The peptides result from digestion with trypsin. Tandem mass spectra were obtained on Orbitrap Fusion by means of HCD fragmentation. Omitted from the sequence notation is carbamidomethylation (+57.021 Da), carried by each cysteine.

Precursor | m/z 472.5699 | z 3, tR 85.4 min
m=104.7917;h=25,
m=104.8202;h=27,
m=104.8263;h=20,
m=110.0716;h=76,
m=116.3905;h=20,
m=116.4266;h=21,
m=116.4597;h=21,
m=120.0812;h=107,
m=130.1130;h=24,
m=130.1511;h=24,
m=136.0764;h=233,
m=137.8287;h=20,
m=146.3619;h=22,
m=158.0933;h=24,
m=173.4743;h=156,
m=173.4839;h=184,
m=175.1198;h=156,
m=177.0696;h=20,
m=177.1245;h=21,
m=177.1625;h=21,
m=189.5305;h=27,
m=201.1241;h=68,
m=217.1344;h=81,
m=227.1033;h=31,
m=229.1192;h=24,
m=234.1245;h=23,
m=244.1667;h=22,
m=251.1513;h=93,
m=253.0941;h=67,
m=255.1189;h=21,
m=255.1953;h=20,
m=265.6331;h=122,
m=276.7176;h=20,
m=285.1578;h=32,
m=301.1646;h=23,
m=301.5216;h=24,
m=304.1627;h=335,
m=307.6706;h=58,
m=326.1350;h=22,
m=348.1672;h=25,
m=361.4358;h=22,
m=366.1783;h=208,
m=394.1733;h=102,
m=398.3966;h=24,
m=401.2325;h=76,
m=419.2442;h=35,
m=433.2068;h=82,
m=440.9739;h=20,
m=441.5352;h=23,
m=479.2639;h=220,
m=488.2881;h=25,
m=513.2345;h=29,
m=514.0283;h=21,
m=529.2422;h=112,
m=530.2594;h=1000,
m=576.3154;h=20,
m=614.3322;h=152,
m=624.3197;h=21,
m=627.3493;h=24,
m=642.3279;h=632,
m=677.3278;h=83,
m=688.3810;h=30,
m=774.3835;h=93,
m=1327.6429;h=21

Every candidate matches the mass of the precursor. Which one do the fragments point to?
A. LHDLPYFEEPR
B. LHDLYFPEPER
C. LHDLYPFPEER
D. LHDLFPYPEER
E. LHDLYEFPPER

Answer: C
b and y ions matched in the spectrum: 8 for A, 9 for B, 11 for C, 8 for D and 7 for E.

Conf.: high
Fragment ions: Imm-H (110.0716), Imm-F (120.0812), Imm-Y (136.0764), y1-NH3 (158.0933), y1 (175.1198), int DL-CO (201.1241), int PE (227.1033), int DL (229.1192), b2 (251.1513), int HD (253.0941), y4++ (265.6331), y2 (304.1627), b3-H2O (348.1672), b3 (366.1783), y3 (433.2068), b4 (479.2639), y4-NH3 (513.2345), int HDLY (529.2422), y4 (530.2594), a5 (614.3322), b5-H2O (624.3197), b5 (642.3279), y5 (677.3278), y6 (774.3835)